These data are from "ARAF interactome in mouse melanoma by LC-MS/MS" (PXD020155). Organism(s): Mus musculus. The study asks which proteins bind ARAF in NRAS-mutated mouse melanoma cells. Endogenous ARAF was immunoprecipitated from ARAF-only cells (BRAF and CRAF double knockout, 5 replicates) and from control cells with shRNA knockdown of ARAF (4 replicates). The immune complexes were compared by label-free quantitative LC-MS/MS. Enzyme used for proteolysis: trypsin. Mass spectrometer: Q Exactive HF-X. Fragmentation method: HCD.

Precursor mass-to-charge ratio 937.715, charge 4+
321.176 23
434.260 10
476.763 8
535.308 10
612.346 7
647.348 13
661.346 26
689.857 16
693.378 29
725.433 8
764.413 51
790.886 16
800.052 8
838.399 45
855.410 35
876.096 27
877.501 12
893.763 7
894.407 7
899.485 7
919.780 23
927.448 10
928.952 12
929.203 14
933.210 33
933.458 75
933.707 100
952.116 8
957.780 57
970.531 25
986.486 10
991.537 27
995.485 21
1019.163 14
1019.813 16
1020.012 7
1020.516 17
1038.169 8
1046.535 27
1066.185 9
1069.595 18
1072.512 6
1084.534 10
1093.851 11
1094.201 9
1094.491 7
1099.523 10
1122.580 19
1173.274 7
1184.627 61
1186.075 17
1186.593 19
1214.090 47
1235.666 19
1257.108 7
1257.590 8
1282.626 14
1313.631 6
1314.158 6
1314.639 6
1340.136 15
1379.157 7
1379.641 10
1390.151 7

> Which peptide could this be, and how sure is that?
AAREALLSSAVDHGSDEARFWQDLMNIAGTTLSSK, confident

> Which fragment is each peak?
y3 321.176, y4 434.260, y5 535.308, y7 693.378, y8 764.413, y9 877.501, y10 991.537, y11 1122.580, y12 1235.666, y18(2+) 1020.012, y19(2+) 1084.534, y22(2+) 1214.090, y23(2+) 1282.626, y24(2+) 1340.136, y24(3+) 893.763, b6 612.346, b7 725.433, b9 899.485, b10 970.531, b11 1069.595, b12 1184.627, b13(2+) 661.346, b14(2+) 689.857, b16(2+) 790.886, b17(2+) 855.410, b22(3+) 800.052, b23(2+) 1257.108, b23(3+) 838.399, b24(2+) 1313.631, b24(3+) 876.096, b25(2+) 1379.157, b25(3+) 919.780, b26(3+) 957.780, b27(3+) 995.485, b28(3+) 1019.163, b29(3+) 1038.169, b10-H2O(2+) 476.763, p-H2O(4+) 933.210, p-NH3(4+) 933.458, p-NH3(4+) M+1 933.707

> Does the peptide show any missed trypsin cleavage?
It contains 2, located after R3 and R19.

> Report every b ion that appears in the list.
b6, b7, b9, b10, b11, b12, b13, b14, b16, b17, b22, b23, b24, b25, b26, b27, b28 and b29.

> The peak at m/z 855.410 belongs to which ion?
m/z 855.410 is due to b17(2+), that is, the first 17 residues (AAREALLSSAVDHGSDE), charge 2+.